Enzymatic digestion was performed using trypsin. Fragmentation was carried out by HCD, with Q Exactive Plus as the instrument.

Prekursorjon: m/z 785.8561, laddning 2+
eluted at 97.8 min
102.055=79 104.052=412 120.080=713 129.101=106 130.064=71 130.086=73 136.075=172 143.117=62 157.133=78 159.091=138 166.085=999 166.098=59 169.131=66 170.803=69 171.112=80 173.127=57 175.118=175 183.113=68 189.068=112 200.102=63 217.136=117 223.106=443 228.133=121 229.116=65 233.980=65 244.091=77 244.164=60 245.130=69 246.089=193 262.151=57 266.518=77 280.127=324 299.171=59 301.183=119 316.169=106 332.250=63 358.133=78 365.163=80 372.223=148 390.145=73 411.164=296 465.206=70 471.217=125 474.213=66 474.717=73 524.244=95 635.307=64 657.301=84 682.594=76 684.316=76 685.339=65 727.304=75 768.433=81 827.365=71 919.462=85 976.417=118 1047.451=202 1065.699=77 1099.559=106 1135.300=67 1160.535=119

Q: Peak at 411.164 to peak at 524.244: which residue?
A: Peak-to-peak difference 113.080; matches leucine or isoleucine (L/I), residue mass 113.084.

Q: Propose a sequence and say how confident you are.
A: LNDQWSTMALMGGF - 0.99

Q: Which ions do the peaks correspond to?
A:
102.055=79[n/a] 104.052=412[immonium M] 120.080=713[immonium F] 129.101=106[n/a] 130.064=71[n/a] 130.086=73[n/a] 136.075=172[n/a] 143.117=62[n/a] 157.133=78[n/a] 159.091=138[immonium W] 166.085=999[y1] 166.098=59[n/a] 169.131=66[n/a] 170.803=69[n/a] 171.112=80[n/a] 173.127=57[n/a] 175.118=175[n/a] 183.113=68[n/a] 189.068=112[int MG] 200.102=63[n/a] 217.136=117[int LM-CO] 223.106=443[y2] 228.133=121[b2] 229.116=65[n/a] 233.980=65[n/a] 244.091=77[int DQ] 244.164=60[n/a] 245.130=69[int LM] 246.089=193[int MGG] 262.151=57[n/a] 266.518=77[n/a] 280.127=324[y3] 299.171=59[n/a] 301.183=119[n/a] 316.169=106[int MAL] 332.250=63[n/a] 358.133=78[int NDQ] 365.163=80[n/a] 372.223=148[n/a] 390.145=73[n/a] 411.164=296[y4] 465.206=70[n/a] 471.217=125[b4] 474.213=66[n/a] 474.717=73[n/a] 524.244=95[y5] 635.307=64[n/a] 657.301=84[b5] 682.594=76[n/a] 684.316=76[n/a] 685.339=65[n/a] 727.304=75[b6-NH3] 768.433=81[n/a] 827.365=71[y8] 919.462=85[n/a] 976.417=118[b8] 1047.451=202[b9] 1065.699=77[n/a] 1099.559=106[n/a] 1135.300=67[n/a] 1160.535=119[b10]

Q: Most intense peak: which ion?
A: You are looking at y1 at m/z 166.085, which corresponds to the last residue (F), charge 1+.

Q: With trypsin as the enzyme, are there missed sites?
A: No site was missed.